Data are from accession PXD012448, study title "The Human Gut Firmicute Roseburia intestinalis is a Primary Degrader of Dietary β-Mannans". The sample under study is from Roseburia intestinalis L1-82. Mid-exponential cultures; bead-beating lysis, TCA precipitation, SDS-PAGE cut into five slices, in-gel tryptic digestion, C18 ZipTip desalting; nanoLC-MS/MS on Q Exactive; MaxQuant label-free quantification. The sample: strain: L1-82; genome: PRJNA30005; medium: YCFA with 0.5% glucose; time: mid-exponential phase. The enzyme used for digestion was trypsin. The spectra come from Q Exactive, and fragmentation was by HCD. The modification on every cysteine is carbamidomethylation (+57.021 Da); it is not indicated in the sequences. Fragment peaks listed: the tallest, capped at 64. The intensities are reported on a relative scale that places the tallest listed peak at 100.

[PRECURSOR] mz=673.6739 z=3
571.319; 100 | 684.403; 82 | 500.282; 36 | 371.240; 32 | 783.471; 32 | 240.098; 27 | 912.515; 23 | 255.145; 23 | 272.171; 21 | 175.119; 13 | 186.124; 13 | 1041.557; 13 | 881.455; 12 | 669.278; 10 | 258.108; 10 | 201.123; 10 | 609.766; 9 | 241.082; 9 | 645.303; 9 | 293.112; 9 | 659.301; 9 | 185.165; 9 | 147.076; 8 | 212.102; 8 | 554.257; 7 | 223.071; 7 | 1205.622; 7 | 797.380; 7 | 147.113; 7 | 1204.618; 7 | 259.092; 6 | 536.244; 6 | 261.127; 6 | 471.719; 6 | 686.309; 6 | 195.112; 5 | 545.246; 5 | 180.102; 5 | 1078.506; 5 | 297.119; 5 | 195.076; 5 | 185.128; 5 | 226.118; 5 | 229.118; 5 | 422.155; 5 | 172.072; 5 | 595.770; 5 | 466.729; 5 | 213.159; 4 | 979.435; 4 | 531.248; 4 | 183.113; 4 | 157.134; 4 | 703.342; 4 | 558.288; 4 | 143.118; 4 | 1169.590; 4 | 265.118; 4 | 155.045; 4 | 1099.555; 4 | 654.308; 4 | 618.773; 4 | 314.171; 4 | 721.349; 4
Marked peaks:
| m/z | ion |
|---|---|
| 175.119 | y1 |
| 272.171 | y2 |
| 371.240 | y3 |
| 186.124 | y3(2+) |
| 500.282 | y4 |
| 571.319 | y5 |
| 684.403 | y6 |
| 783.471 | y7 |
| 912.515 | y8 |
| 1041.557 | y9 |
| 1204.618 | y10 |
| 881.455 | y15(2+) |
| 258.108 | b2 |
| 618.773 | b10(2+) |
| 255.145 | y2-NH3 |
| 240.098 | b2-H2O |
| 241.082 | b2-NH3 |
| 297.119 | b3-H2O |
| 669.278 | b6-H2O |
| 797.380 | b7-H2O |
| 545.246 | b9-H2O(2+) |
| 609.766 | b10-H2O(2+) |
| 659.301 | b11-H2O(2+) |
| 157.134 | internal LA-CO |
| 185.128 | internal LA |
| 185.165 | internal VL-CO |
| 201.123 | internal EV-CO |
| 213.159 | internal VL |
| 229.118 | internal EV |
| 259.092 | internal EE |
| 265.118 | internal YE-CO |
| 293.112 | internal YE |
| 314.171 | internal LAE |
| 422.155 | internal YEE |
| 1205.622 | y10 iso1 |
Sequence: EQGKEDKYEEVLAEVPR
Estimated probability: 99%
Other contenders: -
PTMs: none
Matched intensity: 79%
Cleavages seen: 11 of 16
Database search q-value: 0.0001
Observed mass: 2018.000 Da